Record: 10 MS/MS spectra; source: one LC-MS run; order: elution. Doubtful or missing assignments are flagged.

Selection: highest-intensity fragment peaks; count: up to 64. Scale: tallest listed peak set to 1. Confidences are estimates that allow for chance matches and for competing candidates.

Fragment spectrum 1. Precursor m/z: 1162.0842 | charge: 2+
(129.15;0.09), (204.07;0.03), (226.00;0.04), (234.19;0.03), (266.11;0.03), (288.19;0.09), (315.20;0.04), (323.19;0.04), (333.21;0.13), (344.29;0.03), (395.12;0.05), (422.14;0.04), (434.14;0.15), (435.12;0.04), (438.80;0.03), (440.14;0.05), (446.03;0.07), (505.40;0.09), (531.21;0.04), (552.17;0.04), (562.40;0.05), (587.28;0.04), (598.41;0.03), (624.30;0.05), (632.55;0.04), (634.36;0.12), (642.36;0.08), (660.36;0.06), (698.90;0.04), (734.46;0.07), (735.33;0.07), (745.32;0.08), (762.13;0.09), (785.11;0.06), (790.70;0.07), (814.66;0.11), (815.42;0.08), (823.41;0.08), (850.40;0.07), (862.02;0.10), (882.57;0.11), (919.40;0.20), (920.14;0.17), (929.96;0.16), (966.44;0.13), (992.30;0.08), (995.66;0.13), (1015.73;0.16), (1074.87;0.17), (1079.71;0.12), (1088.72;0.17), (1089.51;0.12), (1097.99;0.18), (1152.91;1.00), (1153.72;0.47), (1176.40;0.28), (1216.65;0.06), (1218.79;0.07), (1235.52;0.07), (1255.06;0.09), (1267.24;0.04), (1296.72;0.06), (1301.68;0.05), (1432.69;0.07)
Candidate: STGSLLTPSRSESEKQEATWK isolated at M+1
Match probability: 99%
Elemental formula: C98H160N28O37; Bonds covered: 9 of 20; Organism: Mus musculus
Assigned peaks: precursor-H2O++ = 1152.91, b20++ or y9-H2O = 1088.72, y16-H2O++ = 929.96, y3 = 434.14, y17++ or b19++ = 995.66, b4 or y2 = 333.21, y5 = 634.36, y15++ = 882.57, y6 = 762.13, y1-H2O = 129.15, y4 = 505.40, y6-NH3 = 745.32, b7-H2O = 642.36, y10 = 1235.52, b14 = 1432.69, b7 = 660.36, b12 = 1216.65, a7 = 632.55, a6 = 531.21, y3 M+1 = 435.12

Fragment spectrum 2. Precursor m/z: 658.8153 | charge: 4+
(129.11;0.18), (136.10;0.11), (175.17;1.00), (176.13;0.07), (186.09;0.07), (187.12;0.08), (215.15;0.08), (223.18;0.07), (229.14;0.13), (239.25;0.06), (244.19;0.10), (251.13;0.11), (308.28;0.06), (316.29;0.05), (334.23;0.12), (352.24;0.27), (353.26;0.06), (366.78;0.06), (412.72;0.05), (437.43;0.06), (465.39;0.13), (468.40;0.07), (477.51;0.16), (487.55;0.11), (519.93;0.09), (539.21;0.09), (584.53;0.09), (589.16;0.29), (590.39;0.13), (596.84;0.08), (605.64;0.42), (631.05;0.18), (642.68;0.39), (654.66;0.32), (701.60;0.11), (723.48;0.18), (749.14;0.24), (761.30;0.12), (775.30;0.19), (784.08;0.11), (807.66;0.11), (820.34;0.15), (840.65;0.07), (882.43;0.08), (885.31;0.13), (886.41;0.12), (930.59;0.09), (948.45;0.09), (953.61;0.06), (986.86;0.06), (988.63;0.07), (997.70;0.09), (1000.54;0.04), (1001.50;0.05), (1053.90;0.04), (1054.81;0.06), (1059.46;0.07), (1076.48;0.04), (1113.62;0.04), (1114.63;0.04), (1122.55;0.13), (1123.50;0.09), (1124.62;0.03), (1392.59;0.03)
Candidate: LTHLSSGKEIGNVGYQSEGHLDC[+31.9898]R
Match probability: 80%
Close rivals: anything else 20%
Assigned peaks: y1 = 175.17, precursor-H2O++++ = 654.66, b3 = 352.24, y20+++ = 723.48, b9++ = 477.51, b23+++ = 820.34, b4 = 465.39, y21+++ = 761.30, b3-H2O = 334.23, imm Y = 136.10, y14++ = 784.08, b15+++ = 519.93, y18++ = 997.70, y8 = 948.45, a2 = 187.12, b2 = 215.15, y9-NH3 = 1059.46, y18-H2O++ = 988.63, b3 M+1 = 353.26, y6++ = 366.78, b9 = 953.61, b8++ = 412.72, y9 = 1076.48

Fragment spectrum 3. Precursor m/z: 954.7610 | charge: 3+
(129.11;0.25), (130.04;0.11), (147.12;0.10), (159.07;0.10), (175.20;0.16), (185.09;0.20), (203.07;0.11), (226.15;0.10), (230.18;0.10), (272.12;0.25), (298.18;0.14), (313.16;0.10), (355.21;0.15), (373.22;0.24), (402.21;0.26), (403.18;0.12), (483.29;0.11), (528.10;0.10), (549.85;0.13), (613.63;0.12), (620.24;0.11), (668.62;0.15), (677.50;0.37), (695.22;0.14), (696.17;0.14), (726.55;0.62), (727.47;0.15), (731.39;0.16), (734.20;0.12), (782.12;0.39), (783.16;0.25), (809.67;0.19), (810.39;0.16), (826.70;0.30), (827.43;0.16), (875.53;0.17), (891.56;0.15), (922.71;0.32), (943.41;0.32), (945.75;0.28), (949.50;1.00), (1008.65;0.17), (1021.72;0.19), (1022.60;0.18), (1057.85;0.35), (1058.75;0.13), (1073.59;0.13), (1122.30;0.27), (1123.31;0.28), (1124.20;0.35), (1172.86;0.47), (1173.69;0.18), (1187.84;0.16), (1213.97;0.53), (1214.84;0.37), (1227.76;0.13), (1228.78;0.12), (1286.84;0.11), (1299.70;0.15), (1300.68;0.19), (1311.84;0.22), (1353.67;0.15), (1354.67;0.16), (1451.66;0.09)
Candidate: STTTQTEADESFLPQGAQSKEGS[+79.9663]PASK
Match probability: 90%
Close rivals: STTTQTEADESFLPQGAQS[+79.9663]KEGSPASK 5%
Elemental formula: C115H185N32O51P; Bonds covered: 8 of 26; Organism: Mus musculus
Assigned peaks (top candidate): y14++ = 726.55, y22++ = 1172.86, y22+++ = 782.12, y14-H3PO4++ or y13++ = 677.50, y20++ = 1057.85, y21++ = 1122.30, y4 = 402.21, b3-H2O = 272.12, y1-H2O = 129.11, b4-H2O = 373.22, y20-H3PO4++ = 1008.65, y13 = 1354.67, y23-H3PO4++ = 1187.84, b7-H2O = 731.39, y14-H3PO4 = 1353.67, y10++ = 549.85, y23-H2O++ = 1227.76, b6 = 620.24, y1 = 147.12, y14 = 1451.66

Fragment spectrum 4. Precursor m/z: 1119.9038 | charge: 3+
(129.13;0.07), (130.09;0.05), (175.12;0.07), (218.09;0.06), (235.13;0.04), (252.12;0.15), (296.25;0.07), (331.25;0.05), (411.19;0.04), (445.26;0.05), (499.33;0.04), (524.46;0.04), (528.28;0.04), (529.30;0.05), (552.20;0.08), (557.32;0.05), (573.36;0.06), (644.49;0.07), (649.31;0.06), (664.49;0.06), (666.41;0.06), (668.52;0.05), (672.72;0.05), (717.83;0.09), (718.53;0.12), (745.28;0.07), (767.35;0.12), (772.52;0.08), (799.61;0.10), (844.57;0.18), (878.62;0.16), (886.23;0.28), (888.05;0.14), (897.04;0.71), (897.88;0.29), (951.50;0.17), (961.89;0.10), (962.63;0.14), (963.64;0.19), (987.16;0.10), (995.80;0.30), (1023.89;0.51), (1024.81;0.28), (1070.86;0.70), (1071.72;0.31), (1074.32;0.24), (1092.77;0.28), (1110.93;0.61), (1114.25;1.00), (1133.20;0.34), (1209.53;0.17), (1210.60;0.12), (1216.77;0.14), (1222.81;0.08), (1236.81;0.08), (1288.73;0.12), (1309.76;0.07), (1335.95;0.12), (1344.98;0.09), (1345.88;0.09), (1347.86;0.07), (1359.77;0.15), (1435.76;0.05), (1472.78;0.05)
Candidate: HNSQGETERGIPKPESEATSEPALFGPHILK isolated at M+1
Match probability: 90%
Elemental formula: C146H230N42O49; Bonds covered: 7 of 30; Organism: Mus musculus
Assigned peaks: b30+++ = 1070.86, b21++ = 1133.20, y9 or b28+++ = 995.80, y10 = 1092.77, y30+++ or y20++ = 1074.32, b11 = 1209.53, b2 = 252.12, b11 M+1 = 1210.60, b12-H2O = 1288.73, y18++ = 961.89, b13++ = 717.83, y1-H2O = 129.13, y6 = 664.49, b2-NH3 = 235.13, b5 = 524.46

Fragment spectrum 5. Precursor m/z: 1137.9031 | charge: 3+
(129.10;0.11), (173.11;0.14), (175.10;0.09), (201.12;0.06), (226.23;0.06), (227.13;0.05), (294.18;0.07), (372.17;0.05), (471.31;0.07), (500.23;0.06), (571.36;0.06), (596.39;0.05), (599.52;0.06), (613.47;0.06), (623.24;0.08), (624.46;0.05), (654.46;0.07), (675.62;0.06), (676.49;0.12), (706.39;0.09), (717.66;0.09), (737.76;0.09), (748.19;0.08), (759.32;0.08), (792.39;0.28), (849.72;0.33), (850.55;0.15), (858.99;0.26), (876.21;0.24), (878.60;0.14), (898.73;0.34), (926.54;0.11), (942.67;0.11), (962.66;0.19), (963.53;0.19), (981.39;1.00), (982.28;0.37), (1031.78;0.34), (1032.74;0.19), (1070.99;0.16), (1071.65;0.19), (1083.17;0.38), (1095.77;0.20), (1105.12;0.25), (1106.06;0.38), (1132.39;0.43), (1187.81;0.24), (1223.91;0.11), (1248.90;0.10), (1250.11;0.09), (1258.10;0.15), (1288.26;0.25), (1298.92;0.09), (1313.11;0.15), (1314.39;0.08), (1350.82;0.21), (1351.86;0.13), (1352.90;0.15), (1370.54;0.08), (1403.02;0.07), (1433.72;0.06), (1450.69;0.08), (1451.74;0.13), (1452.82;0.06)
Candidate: TVSGPETPEPRPSDPGASSAEQLRKEGNELFK isolated at M+1
Match probability: 80%
Close rivals: TVSGPETPEPRPSDPGASSAEQLRKEGN[+0.9840]ELFK 5%
Organism: Mus musculus
Assigned peaks (top candidate): y18++ = 981.39, b25++ = 1288.26, y30+++ = 1070.99, b26++ = 1352.90, a2 or b4++ = 173.11, y1-H2O = 129.10, b24++ = 1223.91, b14 = 1450.69, y25++ = 1370.54, y2 = 294.18, b14-NH3 = 1433.72, b2 = 201.12, b6 = 571.36

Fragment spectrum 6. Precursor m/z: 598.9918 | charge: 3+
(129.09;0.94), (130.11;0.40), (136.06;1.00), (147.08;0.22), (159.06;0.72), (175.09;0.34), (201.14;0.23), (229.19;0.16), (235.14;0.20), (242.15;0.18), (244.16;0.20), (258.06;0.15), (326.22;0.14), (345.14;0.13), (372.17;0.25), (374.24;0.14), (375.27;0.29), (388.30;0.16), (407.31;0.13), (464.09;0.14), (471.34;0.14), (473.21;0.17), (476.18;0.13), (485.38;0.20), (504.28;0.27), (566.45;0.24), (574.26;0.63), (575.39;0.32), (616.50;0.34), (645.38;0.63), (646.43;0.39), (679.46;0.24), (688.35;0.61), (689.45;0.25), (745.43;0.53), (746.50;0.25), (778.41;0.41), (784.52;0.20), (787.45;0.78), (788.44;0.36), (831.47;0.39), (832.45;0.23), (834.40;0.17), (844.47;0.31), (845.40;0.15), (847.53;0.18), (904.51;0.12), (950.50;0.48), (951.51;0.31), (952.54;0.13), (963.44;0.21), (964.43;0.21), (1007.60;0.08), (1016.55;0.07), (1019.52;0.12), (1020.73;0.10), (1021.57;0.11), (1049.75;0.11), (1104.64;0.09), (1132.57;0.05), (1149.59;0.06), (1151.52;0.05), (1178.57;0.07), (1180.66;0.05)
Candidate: SRTVEDVYVEMLKPK isolated at M+1
Match probability: 90%
Elemental formula: C79H132N20O25S; Bonds covered: 8 of 14; Organism: Mus musculus
Assigned peaks: imm Y = 136.06, y1-H2O = 129.09, b7 = 787.45, b6 = 688.35, y6 = 745.43, b8 = 950.50, b7 M+1 = 788.44, y5 = 616.50, b8 M+1 = 951.51, y7 = 844.47, y8++ = 504.28, y3 = 372.17, b6 M+1 = 689.45, y6 M+1 = 746.50, y1 = 147.08, y4 = 485.38, y2 or b2 = 244.16, y7 M+1 = 845.40, b3 or b6++ = 345.14, b8++ = 476.18, y8 = 1007.60, b10 = 1178.57

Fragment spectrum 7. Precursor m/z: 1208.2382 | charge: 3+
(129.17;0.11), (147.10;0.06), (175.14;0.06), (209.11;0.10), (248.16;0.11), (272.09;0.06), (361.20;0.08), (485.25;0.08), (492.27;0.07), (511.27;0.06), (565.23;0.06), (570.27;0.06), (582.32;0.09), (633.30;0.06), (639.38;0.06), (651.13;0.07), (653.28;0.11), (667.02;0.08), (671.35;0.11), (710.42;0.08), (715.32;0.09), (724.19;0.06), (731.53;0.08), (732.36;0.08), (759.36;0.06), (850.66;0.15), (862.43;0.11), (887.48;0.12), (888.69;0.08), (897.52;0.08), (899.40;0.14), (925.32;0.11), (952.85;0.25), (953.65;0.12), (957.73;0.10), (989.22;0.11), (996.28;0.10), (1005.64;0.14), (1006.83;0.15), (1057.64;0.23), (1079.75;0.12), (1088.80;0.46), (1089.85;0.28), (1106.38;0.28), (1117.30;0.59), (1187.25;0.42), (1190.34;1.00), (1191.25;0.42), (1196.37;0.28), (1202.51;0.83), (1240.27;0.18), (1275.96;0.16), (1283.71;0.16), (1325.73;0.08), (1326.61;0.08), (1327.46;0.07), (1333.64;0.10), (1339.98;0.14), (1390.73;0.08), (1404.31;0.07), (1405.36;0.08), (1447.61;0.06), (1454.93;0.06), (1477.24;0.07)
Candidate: GDTPASAAGDTLSVPAPAVQHEDTIKTECPNTNEGK isolated at M+1
Match probability: 45%
Close rivals: GDTPASAAGDTLSVPAPAVQ[+0.9840]HEDTIKTECPNTNEGK 35%; anything else 20%
Assigned peaks (top candidate): y22++ = 1190.34, y33+++ = 1117.30, y20++ = 1106.38, y19++ or b12 = 1057.64, y25++ = 1339.98, b8-H2O = 653.28, b8 = 671.35, y1-H2O = 129.17, y8 = 862.43, y12 = 1333.64, b7-H2O = 582.32, b9-H2O = 710.42, y27++ = 1447.61, y7 = 759.36, y1 = 147.10, b6-H2O = 511.27

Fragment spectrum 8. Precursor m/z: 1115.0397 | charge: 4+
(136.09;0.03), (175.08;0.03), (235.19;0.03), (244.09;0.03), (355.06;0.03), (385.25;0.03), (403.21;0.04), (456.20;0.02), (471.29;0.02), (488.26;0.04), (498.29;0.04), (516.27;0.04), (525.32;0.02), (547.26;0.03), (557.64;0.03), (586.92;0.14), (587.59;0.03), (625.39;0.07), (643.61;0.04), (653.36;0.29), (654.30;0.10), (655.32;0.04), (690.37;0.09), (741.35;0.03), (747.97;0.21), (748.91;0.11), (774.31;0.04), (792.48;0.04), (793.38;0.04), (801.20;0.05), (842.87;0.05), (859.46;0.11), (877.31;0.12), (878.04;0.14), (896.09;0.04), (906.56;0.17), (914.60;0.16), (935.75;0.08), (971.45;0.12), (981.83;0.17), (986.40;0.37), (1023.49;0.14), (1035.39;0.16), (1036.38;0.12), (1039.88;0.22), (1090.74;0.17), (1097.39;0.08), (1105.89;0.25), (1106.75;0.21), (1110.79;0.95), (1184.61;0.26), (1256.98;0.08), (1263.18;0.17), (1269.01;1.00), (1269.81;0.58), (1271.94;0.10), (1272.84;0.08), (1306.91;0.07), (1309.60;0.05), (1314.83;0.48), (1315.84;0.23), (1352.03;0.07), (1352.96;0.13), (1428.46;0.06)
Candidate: VSDTIHPNNYLIRTEPEQGTLYSPEQTSLHESEGSLGNSR isolated at M+1
Match probability: 80%
Close rivals: anything else 20%
Assigned peaks: y34+++ = 1269.01, b6 = 653.36, b31+++ = 1184.61, y30+++ = 1105.89, y19++ = 1039.88, y9 = 906.56, y10 = 1035.39, y17++ = 914.60, y11++ = 586.92, y10 M+1 = 1036.38, b23+++ or b15++ = 877.31, b6 M+1 = 654.30, b22++ = 1271.94, y7 = 690.37, a6 = 625.39, b25++ = 1428.46, b4 = 403.21, b5 = 516.27, y12++ = 643.61, a5 = 488.26, b5-H2O = 498.29, b4-H2O = 385.25, imm Y = 136.09, y1 = 175.08, y2-H2O = 244.09

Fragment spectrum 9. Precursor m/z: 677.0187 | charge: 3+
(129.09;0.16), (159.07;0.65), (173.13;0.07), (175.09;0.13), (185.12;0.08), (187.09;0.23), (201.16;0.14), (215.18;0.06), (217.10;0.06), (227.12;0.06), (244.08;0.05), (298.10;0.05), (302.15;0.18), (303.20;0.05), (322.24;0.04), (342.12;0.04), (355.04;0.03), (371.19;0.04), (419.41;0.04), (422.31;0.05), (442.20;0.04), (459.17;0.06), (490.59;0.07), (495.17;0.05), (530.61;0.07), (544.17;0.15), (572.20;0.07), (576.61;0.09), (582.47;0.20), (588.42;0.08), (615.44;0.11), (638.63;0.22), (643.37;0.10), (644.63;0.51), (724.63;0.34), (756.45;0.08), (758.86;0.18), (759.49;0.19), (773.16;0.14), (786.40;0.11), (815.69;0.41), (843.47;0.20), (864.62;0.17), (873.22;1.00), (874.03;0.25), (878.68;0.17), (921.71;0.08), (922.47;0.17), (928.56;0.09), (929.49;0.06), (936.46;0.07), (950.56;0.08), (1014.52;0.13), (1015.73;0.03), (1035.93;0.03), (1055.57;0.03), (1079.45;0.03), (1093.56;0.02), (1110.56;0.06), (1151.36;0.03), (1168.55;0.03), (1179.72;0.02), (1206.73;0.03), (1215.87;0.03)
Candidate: SVDIS[+79.9663]PTRLHSLALHFR
Match probability: 95%
Elemental formula: C87H142N27O27P; Bonds covered: 10 of 16; Organism: Mus musculus
Assigned peaks: y15-H3PO4++ = 873.22, a2 = 159.07, precursor-H3PO4+++ = 644.63, y14-H3PO4++ = 815.69, y12++ = 724.63, b2 = 187.09, y7 = 843.47, b3 = 302.15, y13-H3PO4++ = 758.86, y14++ = 864.62, y15++ or y16-H3PO4++ = 922.47, y1 = 175.09, b14++ = 786.40, y5 = 643.37, y14+++ = 576.61, b11-H3PO4++ = 588.42, y6 = 756.45, b8 = 936.46, y4 = 572.20, y3 = 459.17, y7++ = 422.31, y3-NH3 = 442.20, b10-H2O = 1168.55, y9 = 1093.56

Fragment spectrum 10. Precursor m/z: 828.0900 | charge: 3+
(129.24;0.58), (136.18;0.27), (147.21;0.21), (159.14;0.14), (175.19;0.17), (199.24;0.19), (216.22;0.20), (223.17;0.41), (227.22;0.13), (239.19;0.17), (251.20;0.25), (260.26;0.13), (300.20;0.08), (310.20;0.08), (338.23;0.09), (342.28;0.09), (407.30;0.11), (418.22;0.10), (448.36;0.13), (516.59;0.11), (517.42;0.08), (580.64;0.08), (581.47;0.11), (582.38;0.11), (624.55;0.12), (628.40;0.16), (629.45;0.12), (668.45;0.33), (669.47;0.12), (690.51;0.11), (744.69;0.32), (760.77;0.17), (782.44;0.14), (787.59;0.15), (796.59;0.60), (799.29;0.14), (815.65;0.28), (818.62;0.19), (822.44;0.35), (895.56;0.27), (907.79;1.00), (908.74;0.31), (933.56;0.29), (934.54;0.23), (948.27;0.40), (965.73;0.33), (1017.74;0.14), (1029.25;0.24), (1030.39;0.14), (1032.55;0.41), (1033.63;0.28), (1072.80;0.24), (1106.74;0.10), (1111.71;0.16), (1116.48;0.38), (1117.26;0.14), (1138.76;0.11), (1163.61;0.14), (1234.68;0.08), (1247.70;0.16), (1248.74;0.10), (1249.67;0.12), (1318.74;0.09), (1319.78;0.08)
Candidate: SYSSKDPSPTLASKVDQLEGMLK isolated at M+1
Match probability: 99%
Elemental formula: C107H177N27O38S; Bonds covered: 14 of 22; Organism: Mus musculus
Assigned peaks: y17++ = 907.79, y1-H2O = 129.24, y9 = 1032.55, a2 = 223.17, y21++ = 1116.48, b6 = 668.45, y21+++ = 744.69, y8 = 933.56, y9 M+1 = 1033.63, y15++ = 815.65, imm Y = 136.18, b2 = 251.20, y20++ = 1072.80, y19++ = 1029.25, y1 = 147.21, y7 = 818.62, b21++ = 1111.71, y11 = 1247.70, b11 = 1163.61, b19++ = 1017.74, y2 = 260.26, y4 = 448.36, y11++ = 624.55, b6 M+1 = 669.47, b11++ = 582.38, y6 = 690.51, b4-H2O = 407.30, y11 M+1 = 1248.74, b3 = 338.23, y12 = 1318.74, a3 = 310.20, b12 = 1234.68, y12 M+1 = 1319.78

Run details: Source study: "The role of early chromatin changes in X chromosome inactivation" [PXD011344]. Species: Mus musculus. Sample conditions: strain: TX1072 female embryonic stem cell line or derived clone; material: embryonic stem cell nuclear extract; extract: anti-FLAG immunoprecipitation, on-bead digest. Cleaved with trypsin. Peptides were fragmented with HCD and the spectra were recorded on Orbitrap Fusion. Fragments were measured at unit resolution, so match them within 0.5 m/z.